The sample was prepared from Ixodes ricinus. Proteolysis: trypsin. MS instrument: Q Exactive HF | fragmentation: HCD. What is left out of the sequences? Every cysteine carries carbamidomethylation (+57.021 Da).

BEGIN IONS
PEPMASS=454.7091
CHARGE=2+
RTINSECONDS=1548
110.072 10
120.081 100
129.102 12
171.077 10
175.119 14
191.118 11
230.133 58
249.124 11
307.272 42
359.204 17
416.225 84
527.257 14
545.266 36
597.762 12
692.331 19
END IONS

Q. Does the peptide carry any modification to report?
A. None to report.

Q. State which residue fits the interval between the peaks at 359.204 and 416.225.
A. For a gap of 57.021, the match is glycine (G), with residue mass 57.021.

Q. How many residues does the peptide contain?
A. Its length is 8 residues.

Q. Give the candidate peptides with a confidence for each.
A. ESFEGPSR
Confidence: confident

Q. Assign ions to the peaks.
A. 120.081 [imm F], 175.119 [y(1)], 359.204 [y(3)], 416.225 [y(4)], 527.257 [y(5)-H2O], 545.266 [y(5)], 692.331 [y(6)]

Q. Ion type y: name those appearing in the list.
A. y1, y3, y4, y5 and y6.

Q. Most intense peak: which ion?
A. The ion at m/z 120.081 is imm F, corresponding to the immonium ion of phenylalanine.

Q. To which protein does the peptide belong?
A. Lysosomal Pro-X carboxypeptidase (A0A147BM45), residues 31 to 38; it is shared, with other genes numbering 2.